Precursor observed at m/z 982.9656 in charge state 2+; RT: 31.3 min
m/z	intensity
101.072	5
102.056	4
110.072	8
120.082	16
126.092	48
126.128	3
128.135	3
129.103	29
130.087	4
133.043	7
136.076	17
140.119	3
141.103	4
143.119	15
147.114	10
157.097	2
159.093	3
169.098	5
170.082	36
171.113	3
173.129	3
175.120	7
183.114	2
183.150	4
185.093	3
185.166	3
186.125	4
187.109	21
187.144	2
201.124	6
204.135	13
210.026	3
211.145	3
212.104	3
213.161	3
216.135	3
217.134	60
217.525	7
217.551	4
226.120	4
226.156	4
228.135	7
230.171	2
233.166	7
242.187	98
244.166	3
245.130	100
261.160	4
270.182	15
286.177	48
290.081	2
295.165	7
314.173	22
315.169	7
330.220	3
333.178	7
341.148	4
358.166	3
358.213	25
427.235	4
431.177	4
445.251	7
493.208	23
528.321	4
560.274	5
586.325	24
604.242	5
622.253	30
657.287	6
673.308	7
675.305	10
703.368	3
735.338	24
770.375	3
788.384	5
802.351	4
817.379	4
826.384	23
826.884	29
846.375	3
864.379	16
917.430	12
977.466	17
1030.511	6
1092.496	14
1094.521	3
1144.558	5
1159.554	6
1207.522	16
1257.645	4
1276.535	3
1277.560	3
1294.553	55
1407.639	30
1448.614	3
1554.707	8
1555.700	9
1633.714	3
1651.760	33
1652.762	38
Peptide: K(+86.00)VPFISDDLEIEC(+57.02)EGK (tentative) / K(+86.00)VPFLSDDLEIEC(+57.02)EGK (tentative)
The I/L forms fit the peaks equally well.
Neutral mass: 1963.917 Da
Interpreted peaks under the best match: {"imm(E)": 102.056, "imm(F)": 120.082, "y1-H2O": 129.103, "y1-NH3": 130.087, "imm(C(cam))": 133.043, "y1": 147.114, "y2-H2O": 186.125, "a1": 187.109, "y2": 204.135, "a2": 286.177, "b2": 314.173, "y3-H2O": 315.169, "y3": 333.178, "internal DLE": 358.166, "internal PFI": 358.213, "internal ISDD": 431.177, "internal PFIS": 445.251, "y4": 493.208, "internal PFISD": 560.274, "y5": 622.253, "internal PFISDD": 675.305, "y6": 735.338, "y14-H2O 2+": 817.379, "y14 2+": 826.384, "y14 2+ isotope": 826.884, "y7-H2O": 846.375, "y7": 864.379, "y8": 977.466, "y9": 1092.496, "y10": 1207.522, "y11-H2O": 1276.535, "y11": 1294.553, "y12": 1407.639, "y13": 1554.707, "y13 isotope": 1555.700, "y14": 1651.760, "y14 isotope": 1652.762}

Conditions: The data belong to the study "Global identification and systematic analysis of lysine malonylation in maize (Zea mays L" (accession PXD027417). Taxon: Zea mays. Qualitative survey of lysine malonylation in maize young leaves. Leaf protein pooled from three plants was digested, fractionated and enriched with an anti-malonyllysine antibody, then analysed by LC-MS/MS to map malonylation sites; there is no comparison between conditions. Urea extraction of leaf protein, TCA precipitation, trypsin digestion, high-pH reversed-phase fractionation, anti-malonyllysine antibody enrichment; EASY-nLC 1000 nanoLC with Q Exactive Plus, data-dependent MS/MS. Sample details: strain: Qingnong-11; material: young leaves; time: four-leaf stage; setting: greenhouse, 25 °C; extract: anti-malonyllysine antibody enrichment of tryptic peptides. Protein cleavage by trypsin. Peptides were fragmented with HCD and the spectra were recorded on Q Exactive Plus.